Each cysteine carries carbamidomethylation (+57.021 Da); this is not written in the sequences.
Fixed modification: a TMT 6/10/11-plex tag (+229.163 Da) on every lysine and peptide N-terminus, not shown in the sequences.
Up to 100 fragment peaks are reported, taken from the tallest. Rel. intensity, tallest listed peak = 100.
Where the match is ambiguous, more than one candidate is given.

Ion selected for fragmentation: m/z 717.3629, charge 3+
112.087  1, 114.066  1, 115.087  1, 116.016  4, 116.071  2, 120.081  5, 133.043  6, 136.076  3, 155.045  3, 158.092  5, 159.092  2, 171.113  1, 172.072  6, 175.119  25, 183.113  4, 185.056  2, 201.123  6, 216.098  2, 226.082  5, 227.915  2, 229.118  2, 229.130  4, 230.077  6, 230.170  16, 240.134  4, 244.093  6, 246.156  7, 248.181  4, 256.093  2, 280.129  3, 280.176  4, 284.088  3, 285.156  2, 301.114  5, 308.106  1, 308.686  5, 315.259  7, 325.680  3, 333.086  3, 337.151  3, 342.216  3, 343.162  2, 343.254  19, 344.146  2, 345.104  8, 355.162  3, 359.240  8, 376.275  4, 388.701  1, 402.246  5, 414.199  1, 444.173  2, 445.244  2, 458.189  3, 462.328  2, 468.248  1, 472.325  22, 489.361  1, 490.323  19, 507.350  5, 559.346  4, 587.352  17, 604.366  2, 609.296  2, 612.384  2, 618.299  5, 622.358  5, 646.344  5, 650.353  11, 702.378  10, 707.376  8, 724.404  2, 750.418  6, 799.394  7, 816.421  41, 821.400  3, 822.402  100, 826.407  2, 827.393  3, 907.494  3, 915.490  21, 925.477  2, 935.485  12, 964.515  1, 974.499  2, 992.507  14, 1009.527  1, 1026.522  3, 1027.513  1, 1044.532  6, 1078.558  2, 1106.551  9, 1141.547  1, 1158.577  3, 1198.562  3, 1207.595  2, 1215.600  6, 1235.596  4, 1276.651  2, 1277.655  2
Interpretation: IFCGDLGNEVNDDILAR
Confidence: confident
Elemental formula: C89[13C]4H149N24[15N]O31S | Bonds covered: 16 of 16 | Source protein: RNA-binding protein 42 (RBM42, Q9BTD8) | Location: 383-399 | Residues whose order the peaks leave open: none
Peaks accounted for: Imm-R-NH3 at 112.087 | Imm-F at 120.081 | Imm-C(cam) at 133.043 | y1-NH3 at 158.092 | internal LG at 171.113 | internal GN at 172.072 | y1 at 175.119 | internal DL-CO at 201.123 | internal NE-CO at 216.098 | internal NE-H2O at 226.082 | internal DL at 229.118 | y2-NH3 at 229.130 | internal ND at 230.077 | cleaved tag at 230.170 | internal NE at 244.093 | y2 at 246.156 | internal LGN at 285.156 | internal GNE at 301.114 | internal FC at 308.106 | a1 at 315.259 | internal CGD at 333.086 | y3-NH3 at 342.216 | internal NEV at 343.162 | b1 at 343.254 | internal DDI at 344.146 | internal NDD at 345.104 | y3 at 359.240 | internal LGNE at 414.199 | internal VNDD at 444.173 | internal EVND at 458.189 | a2 at 462.328 | y4 at 472.325 | b2 at 490.323 | y5 at 587.352 | a3 at 622.358 | b3 at 650.353 | y6 at 702.378 | b4 at 707.376 | y7-NH3 at 799.394 | y7 at 816.421 | b5 at 822.402 | a6 at 907.494 | y8 at 915.490 | b6 at 935.485 | a7 at 964.515 | b7-H2O at 974.499 | b7 at 992.507 | y9-H2O at 1026.522 | y9-NH3 at 1027.513 | y9 at 1044.532 | a8 at 1078.558 | b8 at 1106.551 | y10-NH3 at 1141.547 | y10 at 1158.577 | y11-NH3 at 1198.562 | a9 at 1207.595 | y11 at 1215.600 | b9 at 1235.596

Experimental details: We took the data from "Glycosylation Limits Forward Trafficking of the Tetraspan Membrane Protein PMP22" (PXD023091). Origin (species): Homo sapiens. Sample conditions: strain: HEK293; material: cell lysate; treatment: anti-myc co-immunoprecipitation (PMP22 bait); extract: anti-myc immunoprecipitate; method: TMT 6-plex, MudPIT LC-MS/MS. For digestion, trypsin was used. The data were collected using HCD fragmentation.